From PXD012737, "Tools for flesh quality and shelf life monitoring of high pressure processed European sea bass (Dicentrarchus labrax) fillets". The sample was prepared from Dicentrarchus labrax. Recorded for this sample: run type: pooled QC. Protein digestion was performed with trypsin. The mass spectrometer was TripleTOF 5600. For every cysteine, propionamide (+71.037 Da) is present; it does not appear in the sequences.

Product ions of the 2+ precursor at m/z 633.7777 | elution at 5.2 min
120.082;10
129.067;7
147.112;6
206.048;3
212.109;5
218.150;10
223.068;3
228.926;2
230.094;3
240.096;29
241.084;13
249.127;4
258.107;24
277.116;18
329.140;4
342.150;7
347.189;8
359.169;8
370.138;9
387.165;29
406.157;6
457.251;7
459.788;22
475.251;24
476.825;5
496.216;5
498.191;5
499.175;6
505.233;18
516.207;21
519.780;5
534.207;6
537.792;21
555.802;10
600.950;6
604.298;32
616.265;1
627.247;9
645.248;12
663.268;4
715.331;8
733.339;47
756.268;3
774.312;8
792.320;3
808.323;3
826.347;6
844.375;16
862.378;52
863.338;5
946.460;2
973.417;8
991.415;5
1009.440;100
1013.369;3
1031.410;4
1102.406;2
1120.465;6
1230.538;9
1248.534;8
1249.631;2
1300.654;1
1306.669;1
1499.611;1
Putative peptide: EQFEEEQEAK (prob. 0.99)
Mods: none; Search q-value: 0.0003; Measured neutral mass: 1265.541 Da; Residues the ladder does not order: E1-Q2
Marked peaks: y1 +K = 147.112, y2 +A = 218.150, y3 +E = 347.189, y4 +Q = 475.251, y5 +E = 604.298, y6 +E = 733.339, y7 +E = 862.378, y8 +F = 1009.440, y8^2 = 505.233, b2 +EQ = 258.107, b5 +FEE = 663.268, b6 +E = 792.320, b9 +QEA = 1120.465, y6-H2O = 715.331, y7-H2O = 844.375, y8-H2O^2 = 496.216, b2-H2O = 240.096, b2-NH3 = 241.084, b3-H2O = 387.165, b4-H2O = 516.207, b5-H2O = 645.248, b8-H2O = 1031.410, internal FE = 277.116, imm. F = 120.082